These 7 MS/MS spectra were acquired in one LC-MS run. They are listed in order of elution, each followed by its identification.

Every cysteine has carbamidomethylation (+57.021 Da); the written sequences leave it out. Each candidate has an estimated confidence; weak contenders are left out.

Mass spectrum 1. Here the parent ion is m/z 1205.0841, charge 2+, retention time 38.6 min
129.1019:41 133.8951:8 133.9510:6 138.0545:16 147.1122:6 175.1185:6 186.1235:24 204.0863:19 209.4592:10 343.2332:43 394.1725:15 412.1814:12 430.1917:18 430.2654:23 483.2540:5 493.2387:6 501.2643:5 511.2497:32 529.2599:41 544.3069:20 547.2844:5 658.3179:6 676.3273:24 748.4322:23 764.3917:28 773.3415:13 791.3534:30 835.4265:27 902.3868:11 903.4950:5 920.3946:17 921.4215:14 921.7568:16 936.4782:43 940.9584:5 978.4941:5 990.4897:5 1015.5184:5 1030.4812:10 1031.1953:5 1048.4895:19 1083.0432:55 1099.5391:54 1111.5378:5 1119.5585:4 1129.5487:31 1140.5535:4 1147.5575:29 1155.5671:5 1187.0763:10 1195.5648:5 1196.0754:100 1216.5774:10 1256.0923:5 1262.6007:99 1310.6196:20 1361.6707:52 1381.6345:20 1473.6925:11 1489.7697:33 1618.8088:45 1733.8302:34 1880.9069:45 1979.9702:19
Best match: EDGKVFDEKVYYTAGYNSPVK (prob. 99%)
Error: +0.0 ppm | Measured neutral mass: 2408.154 Da
Peak labels: 147.1122 [y1] | 343.2332 [y3] | 430.2654 [y4] | 544.3069 [y5] | 764.3917 [y7] | 835.4265 [y8] | 936.4782 [y9] | 1099.5391 [y10] | 1262.6007 [y11] | 1361.6707 [y12] | 1489.7697 [y13] | 1618.8088 [y14] | 1733.8302 [y15] | 1880.9069 [y16] | 940.9584 [y16(2+)] | 1979.9702 [y17] | 990.4897 [y17(2+)] | 1083.0432 [y19(2+)] | 1140.5535 [y20(2+)] | 430.1917 [b4] | 529.2599 [b5] | 676.3273 [b6] | 791.3534 [b7] | 920.3946 [b8] | 1048.4895 [b9] | 1147.5575 [b10] | 1310.6196 [b11] | 1473.6925 [b12] | 129.1019 [y1-18] | 412.1814 [b4-18] | 511.2497 [b5-18] | 658.3179 [b6-18] | 773.3415 [b7-18] | 902.3868 [b8-18] | 1030.4812 [b9-18] | 1129.5487 [b10-18] | 501.2643 [a5] | 1119.5585 [a10] | 1196.0754 [prec-18(2+)] | 186.1235 [int GK]

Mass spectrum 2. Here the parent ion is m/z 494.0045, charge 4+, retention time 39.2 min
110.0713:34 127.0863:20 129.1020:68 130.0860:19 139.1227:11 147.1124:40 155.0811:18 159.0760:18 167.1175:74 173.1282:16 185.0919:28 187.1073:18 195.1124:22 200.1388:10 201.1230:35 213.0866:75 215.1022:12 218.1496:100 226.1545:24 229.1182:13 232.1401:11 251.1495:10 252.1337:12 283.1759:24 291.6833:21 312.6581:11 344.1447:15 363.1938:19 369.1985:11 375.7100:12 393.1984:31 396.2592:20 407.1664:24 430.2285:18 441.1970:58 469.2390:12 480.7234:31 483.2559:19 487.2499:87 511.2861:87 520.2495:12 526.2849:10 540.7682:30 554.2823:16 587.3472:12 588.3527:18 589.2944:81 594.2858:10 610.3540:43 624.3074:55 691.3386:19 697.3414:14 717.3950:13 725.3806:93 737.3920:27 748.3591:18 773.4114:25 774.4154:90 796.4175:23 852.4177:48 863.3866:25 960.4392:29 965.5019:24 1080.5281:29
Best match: GPKIDVDAPDIDIHGPDAK (prob. 99%)
Error: -0.6 ppm | Measured neutral mass: 1971.989 Da
Peak labels: 147.1124 [y1] | 218.1496 [y2] | 430.2285 [y4] | 487.2499 [y5] | 624.3074 [y6] | 312.6581 [y6(2+)] | 737.3920 [y7] | 369.1985 [y7(2+)] | 852.4177 [y8] | 965.5019 [y9] | 483.2559 [y9(2+)] | 1080.5281 [y10] | 540.7682 [y10(2+)] | 589.2944 [y11(2+)] | 393.1984 [y11(3+)] | 155.0811 [b2] | 283.1759 [b3] | 396.2592 [b4] | 511.2861 [b5] | 610.3540 [b6] | 725.3806 [b7] | 363.1938 [b7(2+)] | 796.4175 [b8] | 129.1020 [y1-18] | 130.0860 [y1-17] | 200.1388 [y2-18] | 201.1230 [y2-17] | 469.2390 [y5-18] | 127.0863 [a2] | 185.0919 [int PD-28] | 187.1073 [int DV-28] | 213.0866 [int PD] | 215.1022 [int DV] | 226.1545 [int PK] | 229.1182 [int ID] | 251.1495 [int IH] | 344.1447 [int DID] | 407.1664 [int HGPD] | 441.1970 [int PDID] | 554.2823 [int PDIDI] | 691.3386 [int PDIDIH] | 110.0713 [imm H]

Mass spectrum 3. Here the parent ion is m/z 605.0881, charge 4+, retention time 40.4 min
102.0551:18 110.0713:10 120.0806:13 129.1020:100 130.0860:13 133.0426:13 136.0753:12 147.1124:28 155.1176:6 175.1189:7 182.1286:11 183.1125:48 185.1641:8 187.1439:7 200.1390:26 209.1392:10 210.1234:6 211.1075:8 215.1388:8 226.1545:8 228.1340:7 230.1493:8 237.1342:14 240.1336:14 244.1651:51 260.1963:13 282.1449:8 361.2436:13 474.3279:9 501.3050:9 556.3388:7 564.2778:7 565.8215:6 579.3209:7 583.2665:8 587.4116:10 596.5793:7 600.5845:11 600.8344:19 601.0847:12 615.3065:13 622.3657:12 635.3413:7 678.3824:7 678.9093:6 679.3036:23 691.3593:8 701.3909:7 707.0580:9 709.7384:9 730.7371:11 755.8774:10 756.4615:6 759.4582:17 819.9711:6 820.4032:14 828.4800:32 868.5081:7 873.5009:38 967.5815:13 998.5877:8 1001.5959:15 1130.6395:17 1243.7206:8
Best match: QVASM[+15.9949]TKPTTIIEKNGDILTLK (prob. 99%)
Error: -0.6 ppm | Measured neutral mass: 2416.323 Da
Peak labels: 147.1124 [y1] | 260.1963 [y2] | 361.2436 [y3] | 474.3279 [y4] | 587.4116 [y5] | 759.4582 [y7] | 873.5009 [y8] | 1001.5959 [y9] | 501.3050 [y9(2+)] | 1130.6395 [y10] | 565.8215 [y10(2+)] | 1243.7206 [y11] | 622.3657 [y11(2+)] | 678.9093 [y12(2+)] | 828.4800 [y15(2+)] | 707.0580 [y19(3+)] | 730.7371 [y20(3+)] | 228.1340 [b2] | 129.1020 [y1-18] | 130.0860 [y1-17] | 819.9711 [y15-17(2+)] | 210.1234 [b2-18] | 211.1075 [b2-17] | 282.1449 [b3-17] | 635.3413 [b12-18(2+)] | 200.1390 [a2] | 600.5845 [prec-18(4+)] | 600.8344 [prec-17(4+)] | 187.1439 [int TI-28] | 215.1388 [int TI] | 226.1545 [int KP] | 230.1493 [int TK] | 102.0551 [imm E] | 601.0847 [prec-17(4+) iso1]

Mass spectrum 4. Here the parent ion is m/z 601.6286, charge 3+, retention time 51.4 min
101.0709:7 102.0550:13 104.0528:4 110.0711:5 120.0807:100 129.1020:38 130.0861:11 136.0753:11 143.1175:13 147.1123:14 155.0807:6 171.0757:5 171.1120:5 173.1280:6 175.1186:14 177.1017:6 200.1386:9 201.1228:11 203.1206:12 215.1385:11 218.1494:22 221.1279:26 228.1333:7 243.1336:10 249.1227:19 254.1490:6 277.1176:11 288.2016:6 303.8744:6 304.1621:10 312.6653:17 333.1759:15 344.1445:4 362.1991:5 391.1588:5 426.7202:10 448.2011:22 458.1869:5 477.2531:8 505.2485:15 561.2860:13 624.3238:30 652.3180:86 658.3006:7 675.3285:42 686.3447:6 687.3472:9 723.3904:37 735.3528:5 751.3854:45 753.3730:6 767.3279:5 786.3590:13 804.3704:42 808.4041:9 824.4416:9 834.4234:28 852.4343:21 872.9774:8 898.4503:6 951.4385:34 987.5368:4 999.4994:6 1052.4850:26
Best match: SRGFGFVTFENIDDAK (prob. 99%)
Error: +0.3 ppm | Measured neutral mass: 1801.864 Da
Peak labels: 147.1123 [y1] | 218.1494 [y2] | 333.1759 [y3] | 448.2011 [y4] | 561.2860 [y5] | 675.3285 [y6] | 804.3704 [y7] | 951.4385 [y8] | 1052.4850 [y9] | 505.2485 [b5] | 652.3180 [b6] | 751.3854 [b7] | 852.4343 [b8] | 426.7202 [b8(2+)] | 999.4994 [b9] | 129.1020 [y1-18] | 130.0861 [y1-17] | 200.1386 [y2-18] | 201.1228 [y2-17] | 658.3006 [y6-17] | 786.3590 [y7-18] | 834.4234 [b8-18] | 477.2531 [a5] | 624.3238 [a6] | 723.3904 [a7] | 824.4416 [a8] | 221.1279 [int TF-28] | 228.1333 [int NI] | 249.1227 [int TF] | 277.1176 [int FE] | 304.1621 [int GFV] | 344.1445 [int IDD] | 391.1588 [int FEN] | 458.1869 [int NIDD] | 102.0550 [imm E] | 120.0807 [imm F]

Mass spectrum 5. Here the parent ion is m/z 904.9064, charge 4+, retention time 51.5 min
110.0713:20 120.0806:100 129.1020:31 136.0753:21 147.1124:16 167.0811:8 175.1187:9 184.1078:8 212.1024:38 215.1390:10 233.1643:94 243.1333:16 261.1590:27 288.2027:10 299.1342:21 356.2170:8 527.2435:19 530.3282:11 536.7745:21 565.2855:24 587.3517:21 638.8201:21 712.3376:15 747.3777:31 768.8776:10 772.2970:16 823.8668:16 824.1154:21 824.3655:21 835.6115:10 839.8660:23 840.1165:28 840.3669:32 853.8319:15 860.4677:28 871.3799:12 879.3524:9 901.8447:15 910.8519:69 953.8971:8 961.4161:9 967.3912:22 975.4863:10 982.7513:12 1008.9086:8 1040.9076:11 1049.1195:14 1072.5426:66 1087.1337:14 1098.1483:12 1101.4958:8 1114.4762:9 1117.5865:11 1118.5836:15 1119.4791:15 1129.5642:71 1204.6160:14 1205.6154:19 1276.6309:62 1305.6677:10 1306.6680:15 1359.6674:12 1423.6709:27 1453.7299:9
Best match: LFPNSLDQTDM[+15.9949]HGDSEYNIM[+15.9949]FGPDICGPGTKK (prob. 90%)
Error: +0.2 ppm | Measured neutral mass: 3615.596 Da
Peak labels: 147.1124 [y1] | 530.3282 [y5] | 587.3517 [y6] | 747.3777 [y7] | 860.4677 [y8] | 975.4863 [y9] | 1072.5426 [y10] | 536.7745 [y10(2+)] | 1129.5642 [y11] | 565.2855 [y11(2+)] | 1276.6309 [y12] | 638.8201 [y12(2+)] | 1423.6709 [y13] | 712.3376 [y13(2+)] | 768.8776 [y14(2+)] | 1101.4958 [y20(2+)] | 1049.1195 [y28(3+)] | 1087.1337 [y29(3+)] | 1119.4791 [y30(3+)] | 839.8660 [y30(4+)] | 261.1590 [b2] | 129.1020 [y1-18] | 1359.6674 [y13-64] | 233.1643 [a2] | 184.1078 [int PN-28] | 212.1024 [int PN] | 299.1342 [int PNS] | 527.2435 [int PNSLD] | 110.0713 [imm H] | 120.0806 [imm F] | 136.0753 [imm Y] | 840.1165 [y30(4+) iso1] | 840.3669 [y30(4+) iso2]

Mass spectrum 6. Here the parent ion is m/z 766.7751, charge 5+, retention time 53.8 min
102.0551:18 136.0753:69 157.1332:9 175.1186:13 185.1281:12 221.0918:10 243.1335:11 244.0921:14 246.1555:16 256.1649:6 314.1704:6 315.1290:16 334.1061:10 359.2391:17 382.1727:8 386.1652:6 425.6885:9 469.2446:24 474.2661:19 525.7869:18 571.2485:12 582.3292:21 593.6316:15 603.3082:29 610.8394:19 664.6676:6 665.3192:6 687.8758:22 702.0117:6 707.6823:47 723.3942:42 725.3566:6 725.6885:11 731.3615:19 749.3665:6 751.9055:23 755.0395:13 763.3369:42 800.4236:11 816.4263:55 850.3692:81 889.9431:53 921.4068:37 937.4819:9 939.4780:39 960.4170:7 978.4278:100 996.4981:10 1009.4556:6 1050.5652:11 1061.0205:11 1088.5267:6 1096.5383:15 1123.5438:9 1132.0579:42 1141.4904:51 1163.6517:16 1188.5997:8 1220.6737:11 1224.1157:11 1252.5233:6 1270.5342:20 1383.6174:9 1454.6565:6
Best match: STDRVLGAHILGPGAGEM[+15.9949]VNEAALALEYGASCEDIAR (prob. 99%)
Error: -0.5 ppm | Measured neutral mass: 3828.839 Da
Peak labels: 175.1186 [y1] | 246.1555 [y2] | 359.2391 [y3] | 474.2661 [y4] | 603.3082 [y5] | 763.3369 [y6] | 382.1727 [y6(2+)] | 850.3692 [y7] | 425.6885 [y7(2+)] | 921.4068 [y8] | 978.4278 [y9] | 1141.4904 [y10] | 571.2485 [y10(2+)] | 1270.5342 [y11] | 1383.6174 [y12] | 1454.6565 [y13] | 749.3665 [y36(5+)] | 800.4236 [b8] | 937.4819 [b9] | 469.2446 [b9(2+)] | 1050.5652 [b10] | 525.7869 [b10(2+)] | 1163.6517 [b11] | 582.3292 [b11(2+)] | 1220.6737 [b12] | 610.8394 [b12(2+)] | 687.8758 [b14(2+)] | 723.3942 [b15(2+)] | 751.9055 [b16(2+)] | 816.4263 [b17(2+)] | 889.9431 [b18(2+)] | 593.6316 [b18(3+)] | 939.4780 [b19(2+)] | 996.4981 [b20(2+)] | 664.6676 [b20(3+)] | 1061.0205 [b21(2+)] | 707.6823 [b21(3+)] | 1096.5383 [b22(2+)] | 731.3615 [b22(3+)] | 1132.0579 [b23(2+)] | 755.0395 [b23(3+)] | 1188.5997 [b24(2+)] | 1224.1157 [b25(2+)] | 960.4170 [y9-18] | 1252.5233 [y11-18] | 1123.5438 [b23-17(2+)] | 157.1332 [int AL-28] | 185.1281 [int AL] | 221.0918 [int YG] | 243.1335 [int LE] | 244.0921 [int NE] | 256.1649 [int AAL] | 314.1704 [int ALE] | 315.1290 [int NEA] | 334.1061 [int GEM[+15.9949]] | 386.1652 [int NEAA] | 102.0551 [imm E] | 136.0753 [imm Y]

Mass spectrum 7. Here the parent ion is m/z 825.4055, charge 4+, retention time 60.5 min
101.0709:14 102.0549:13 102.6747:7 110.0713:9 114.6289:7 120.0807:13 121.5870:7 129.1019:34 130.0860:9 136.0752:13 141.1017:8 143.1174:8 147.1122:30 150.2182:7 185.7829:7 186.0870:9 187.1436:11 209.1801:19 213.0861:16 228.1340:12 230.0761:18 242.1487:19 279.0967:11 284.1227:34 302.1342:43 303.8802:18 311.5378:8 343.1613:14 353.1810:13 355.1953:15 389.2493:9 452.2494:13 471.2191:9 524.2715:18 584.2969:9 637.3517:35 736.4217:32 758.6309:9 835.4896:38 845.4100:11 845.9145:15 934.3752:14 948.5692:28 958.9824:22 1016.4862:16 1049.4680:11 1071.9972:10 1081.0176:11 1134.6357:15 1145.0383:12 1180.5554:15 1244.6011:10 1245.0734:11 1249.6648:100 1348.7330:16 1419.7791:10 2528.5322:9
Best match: NDLQLQVQAEQDNLADAEERCDQLIKNK (prob. 90%)
Error: +1.0 ppm | Measured neutral mass: 3297.593 Da
Peak labels: 147.1122 [y1] | 389.2493 [y3] | 845.4100 [y14(2+)] | 958.9824 [y16(2+)] | 1016.4862 [y17(2+)] | 1145.0383 [y19(2+)] | 1180.5554 [y20(2+)] | 230.0761 [b2] | 343.1613 [b3] | 471.2191 [b4] | 584.2969 [b5] | 129.1019 [y1-18] | 130.0860 [y1-17] | 1071.9972 [y18-17(2+)] | 101.0709 [imm Q] | 102.0549 [imm E] | 845.9145 [y14(2+) iso1]

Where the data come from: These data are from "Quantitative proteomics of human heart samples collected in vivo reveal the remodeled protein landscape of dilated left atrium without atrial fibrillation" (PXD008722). The sample was obtained from Homo sapiens. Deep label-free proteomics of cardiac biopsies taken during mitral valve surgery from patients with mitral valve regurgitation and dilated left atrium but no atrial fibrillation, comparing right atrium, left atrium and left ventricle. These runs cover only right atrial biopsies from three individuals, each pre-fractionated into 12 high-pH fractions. The sample: material: right atrium biopsy; clinical group: mitral valve regurgitation; fraction: 12. The enzyme used for digestion was trypsin. The spectra come from Q Exactive, and fragmentation was by HCD.